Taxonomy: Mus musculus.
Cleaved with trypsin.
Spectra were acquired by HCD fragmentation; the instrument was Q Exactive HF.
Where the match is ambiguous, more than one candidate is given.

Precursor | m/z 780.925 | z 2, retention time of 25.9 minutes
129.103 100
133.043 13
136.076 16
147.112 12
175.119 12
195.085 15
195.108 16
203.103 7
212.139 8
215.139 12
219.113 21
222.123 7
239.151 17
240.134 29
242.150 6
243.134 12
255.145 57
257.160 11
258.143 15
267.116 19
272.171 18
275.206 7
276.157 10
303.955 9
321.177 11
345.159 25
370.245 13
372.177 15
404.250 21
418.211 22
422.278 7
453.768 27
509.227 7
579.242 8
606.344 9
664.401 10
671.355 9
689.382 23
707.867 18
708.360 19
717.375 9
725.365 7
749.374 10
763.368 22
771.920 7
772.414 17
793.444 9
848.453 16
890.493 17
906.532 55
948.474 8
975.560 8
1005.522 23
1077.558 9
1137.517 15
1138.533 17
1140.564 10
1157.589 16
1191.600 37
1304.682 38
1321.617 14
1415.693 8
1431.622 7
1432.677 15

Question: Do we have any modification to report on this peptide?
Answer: No, none to report.

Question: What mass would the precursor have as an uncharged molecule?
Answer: 1559.835 Da [(m/z − 1.00728) × 2].

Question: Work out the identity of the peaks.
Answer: [(147.112, "y1 +K"), (276.157, "y2 +E"), (404.250, "y3 +K"), (890.493, "y8"), (1005.522, "y9 +D"), (1191.600, "y10 +W"), (1304.682, "y11 +L"), (257.160, "b2 +KQ"), (370.245, "b3 +L"), (671.355, "b5 +WD"), (1157.589, "b10"), (707.867, "b12(2+) +KE"), (129.103, "y1-18"), (258.143, "y2-18"), (708.360, "y12-17(2+)"), (239.151, "b2-18"), (240.134, "b2-17"), (1140.564, "b10-17"), (771.920, "parent-18(2+)")]

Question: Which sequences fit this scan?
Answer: KQLWDTANTVKEK
Estimated confidence: very high

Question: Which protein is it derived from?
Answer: Glycogen [starch] synthase, muscle (Gys1, Q9Z1E4), residues 387 to 399.